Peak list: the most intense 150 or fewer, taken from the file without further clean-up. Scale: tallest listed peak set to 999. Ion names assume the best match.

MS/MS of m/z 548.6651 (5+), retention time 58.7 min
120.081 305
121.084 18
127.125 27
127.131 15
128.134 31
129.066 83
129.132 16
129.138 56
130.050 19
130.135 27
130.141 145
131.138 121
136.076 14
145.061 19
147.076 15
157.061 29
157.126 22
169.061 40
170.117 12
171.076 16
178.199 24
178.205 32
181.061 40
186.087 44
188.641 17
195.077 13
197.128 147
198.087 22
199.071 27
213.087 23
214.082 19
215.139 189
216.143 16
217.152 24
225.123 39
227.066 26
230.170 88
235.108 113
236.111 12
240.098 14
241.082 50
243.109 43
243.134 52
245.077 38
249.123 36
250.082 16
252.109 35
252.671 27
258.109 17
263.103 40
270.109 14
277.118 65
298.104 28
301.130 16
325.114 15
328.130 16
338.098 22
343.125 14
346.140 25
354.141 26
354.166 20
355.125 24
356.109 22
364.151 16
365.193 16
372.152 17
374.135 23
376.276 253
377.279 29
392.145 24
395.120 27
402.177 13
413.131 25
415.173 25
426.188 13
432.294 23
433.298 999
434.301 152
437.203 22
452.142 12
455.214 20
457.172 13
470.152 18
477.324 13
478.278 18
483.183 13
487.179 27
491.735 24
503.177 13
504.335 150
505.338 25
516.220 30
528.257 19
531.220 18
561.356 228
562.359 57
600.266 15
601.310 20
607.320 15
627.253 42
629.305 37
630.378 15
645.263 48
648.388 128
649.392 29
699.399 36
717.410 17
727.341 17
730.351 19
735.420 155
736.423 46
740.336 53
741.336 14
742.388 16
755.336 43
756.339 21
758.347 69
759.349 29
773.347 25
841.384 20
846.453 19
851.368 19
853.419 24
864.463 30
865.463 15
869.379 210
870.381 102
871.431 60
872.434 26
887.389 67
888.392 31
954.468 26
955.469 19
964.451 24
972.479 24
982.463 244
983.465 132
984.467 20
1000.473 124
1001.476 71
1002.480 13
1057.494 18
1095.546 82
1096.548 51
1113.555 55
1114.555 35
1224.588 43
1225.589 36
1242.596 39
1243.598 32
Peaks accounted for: 376.276 (y_1 +K[TMT6plex]); 188.641 (y_1++); 433.298 (y_2 +G); 217.152 (y_2++); 504.335 (y_3 +A); 252.671 (y_3++); 561.356 (y_4 +G); 648.388 (y_5 +S); 735.420 (y_6 +S); 864.463 (y_7 +E); 243.134 (b_2 +EI); 773.347 (b_6); 887.389 (b_7 +N); 1000.473 (b_8 +L); 1113.555 (b_9 +L); 1242.596 (b_10 +E); 630.378 (y_5-H2O); 717.410 (y_6-H2O); 846.453 (y_7-H2O); 225.123 (b_2-H2O); 354.166 (b_3-H2O); 455.214 (b_4-H2O); 755.336 (b_6-H2O); 869.379 (b_7-H2O); 982.463 (b_8-H2O); 491.735 (b_8-H2O++); 1095.546 (b_9-H2O); 1224.588 (b_10-H2O); 215.139 (a_2); 972.479 (a_8); 129.066 (internal-GA); 145.061 (internal-SG); 186.087 (internal-GQ); 227.066 (internal-ED-H2O); 235.108 (internal-DF-CO); 240.098 (internal-QE-H2O); 243.109 (internal-GGQ); 245.077 (internal-ED); 249.123 (internal-FE-CO); 252.109 (internal-HN); 258.109 (internal-QE); 263.103 (internal-DF); 277.118 (internal-FE); 301.130 (internal-YH); 346.140 (internal-FES-H2O); 364.151 (internal-FES); 365.193 (internal-HNL); 372.152 (internal-EGGQ); 374.135 (internal-EDF-H2O); 392.145 (internal-EDF); 402.177 (internal-TYH); 415.173 (internal-YHN); 478.278 (internal-HNLL); 516.220 (internal-TYHN); 528.257 (internal-YHNL); 531.220 (internal-ETYH); 120.081 (immonium F); 136.076 (immonium Y); 230.170 (cleaved tag); 127.125 (tag reporter); 127.131 (tag reporter); 128.134 (tag reporter); 129.132 (tag reporter); 129.138 (tag reporter); 130.135 (tag reporter); 130.141 (tag reporter); 131.138 (tag reporter); 121.084 (immonium F M+1); 216.143 (a_2 M+1); 236.111 (internal-DF-CO M+1); 377.279 (y_1 M+1); 434.301 (y_2 M+1); 505.338 (y_3 M+1); 562.359 (y_4 M+1); 649.392 (y_5 M+1); 736.423 (y_6 M+1); 756.339 (b_6-H2O M+1); 865.463 (y_7 M+1); 870.381 (b_7-H2O M+1); 888.392 (b_7 M+1); 983.465 (b_8-H2O M+1); 984.467 (b_8-H2O M+2); 1001.476 (b_8 M+1); 1002.480 (b_8 M+2); 1096.548 (b_9-H2O M+1); 1114.555 (b_9 M+1); 1225.589 (b_10-H2O M+1); 1243.598 (b_10 M+1)
Candidate sequences:
- EIETYHNLLEGGQEDFESSGAGK[TMT6plex]	0.99
Modifications: a TMT 6/10/11-plex tag on K23
Formula: C115[13C]4H180N29[15N]O44
Theoretical neutral mass: 2738.2874 Da
Precursor error: +0.6 ppm
Matched intensity: 79%
Backbone bonds with an ion: 13 of 22
Source protein: Keratin, type I cytoskeletal 9 (KRT9, P35527)
Species: Homo sapiens
Precursor neutral mass: 2738.289 Da
Order taken from the database: E1-I2, E3-H6, G11-F16

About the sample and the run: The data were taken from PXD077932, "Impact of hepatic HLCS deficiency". The sample is from Mus musculus. The sample: run type: fraction series; material: liver; genotype: Hlcs floxed; time: 24 h fasted; tmt mix: eGFP-injected control and iCre-injected Hlcs liver knockout; fraction: 9. Peptides were produced with trypsin as the protease. The fragmentation method was HCD, and the measurements were made on Orbitrap Fusion Lumos.